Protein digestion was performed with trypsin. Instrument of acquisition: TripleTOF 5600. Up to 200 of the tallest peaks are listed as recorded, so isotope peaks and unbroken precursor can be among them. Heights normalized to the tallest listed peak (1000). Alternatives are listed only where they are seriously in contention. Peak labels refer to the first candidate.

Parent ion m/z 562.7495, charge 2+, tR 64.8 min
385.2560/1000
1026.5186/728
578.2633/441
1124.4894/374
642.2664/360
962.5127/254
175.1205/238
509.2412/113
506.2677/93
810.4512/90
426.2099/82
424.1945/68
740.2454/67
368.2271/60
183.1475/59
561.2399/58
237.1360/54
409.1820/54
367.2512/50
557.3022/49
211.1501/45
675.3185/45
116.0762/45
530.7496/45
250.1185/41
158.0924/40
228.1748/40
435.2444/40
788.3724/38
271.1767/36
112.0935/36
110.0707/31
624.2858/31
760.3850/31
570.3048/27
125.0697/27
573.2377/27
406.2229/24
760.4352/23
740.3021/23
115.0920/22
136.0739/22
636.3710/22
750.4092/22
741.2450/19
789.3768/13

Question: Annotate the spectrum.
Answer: 175.1205: y1, 385.2560: y3, 557.3022: y5, 810.4512: y7, 740.2454: b6, 158.0924: y1-NH3, 271.1767: y2-NH3, 368.2271: y3-NH3, 642.2664: b6-H3PO4, 530.7496: p-CH4SO^2+, 1124.4894: p, 426.2099: internal-PRGD, 741.2450: b6 M+1

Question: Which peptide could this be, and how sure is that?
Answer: S[Phospho]M[Oxidation]PRGDPLR (high)

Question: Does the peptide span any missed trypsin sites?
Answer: Cleavage did not occur after R4; the total is 1.

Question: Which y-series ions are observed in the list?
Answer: y1, y3, y5 and y7.

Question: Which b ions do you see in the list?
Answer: b6.